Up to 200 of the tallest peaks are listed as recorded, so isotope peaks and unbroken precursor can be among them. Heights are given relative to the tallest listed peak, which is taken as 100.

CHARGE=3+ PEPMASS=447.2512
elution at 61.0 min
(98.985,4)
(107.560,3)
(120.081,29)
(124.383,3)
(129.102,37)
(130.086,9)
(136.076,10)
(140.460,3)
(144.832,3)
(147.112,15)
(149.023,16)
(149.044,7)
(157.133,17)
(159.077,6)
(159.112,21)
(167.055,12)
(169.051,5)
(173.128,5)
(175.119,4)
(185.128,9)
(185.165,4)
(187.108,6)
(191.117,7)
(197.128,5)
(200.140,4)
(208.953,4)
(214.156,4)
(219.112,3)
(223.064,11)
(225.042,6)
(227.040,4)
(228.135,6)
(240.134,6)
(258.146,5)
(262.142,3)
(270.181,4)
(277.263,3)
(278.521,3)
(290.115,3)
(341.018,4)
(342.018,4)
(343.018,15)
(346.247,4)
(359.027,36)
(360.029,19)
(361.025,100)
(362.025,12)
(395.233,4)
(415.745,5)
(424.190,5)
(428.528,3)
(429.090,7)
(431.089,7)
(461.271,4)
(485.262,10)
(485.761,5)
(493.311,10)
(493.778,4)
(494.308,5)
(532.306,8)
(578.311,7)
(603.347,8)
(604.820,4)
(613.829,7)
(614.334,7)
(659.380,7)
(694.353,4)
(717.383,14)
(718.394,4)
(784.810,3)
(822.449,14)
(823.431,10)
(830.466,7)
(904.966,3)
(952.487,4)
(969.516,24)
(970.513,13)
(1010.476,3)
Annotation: 147.112 (y1); 659.380 (y5); 822.449 (y6); 969.516 (y7); 485.262 (y7++); 578.311 (y9++); 613.829 (y10++); 185.128 (b2); 129.102 (y1-H2O); 130.086 (y1-NH3); 258.146 (y2-H2O); 952.487 (y7-NH3); 604.820 (y10-H2O++); 157.133 (a2); 120.081 (imm F); 136.076 (imm Y); 485.761 (y7++ isotope); 614.334 (y10++ isotope); 970.513 (y7 isotope)
Putative peptide: IASVFYNRLEK
Assignment confidence: confident
Chemical formula: C62H98N16O17 | Intensity explained: 32% | Bond coverage: 6 of 10 | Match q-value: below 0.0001 | Protein's organism: Bacillus atrophaeus | Residues whose order the peaks leave open: S3-V4, N7-E10
Probably co-isolated: QLLGVINAADAKK [z=3] - 346.247 (y3); 461.271 (y4); 532.306 (y5); 603.347 (y6); 717.383 (y7)

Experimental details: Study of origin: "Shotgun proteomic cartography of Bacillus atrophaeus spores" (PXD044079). The sample was obtained from Bacillus atrophaeus ATCC 9372. Peptides were generated by digestion with trypsin. The peptides were measured on Q Exactive HF.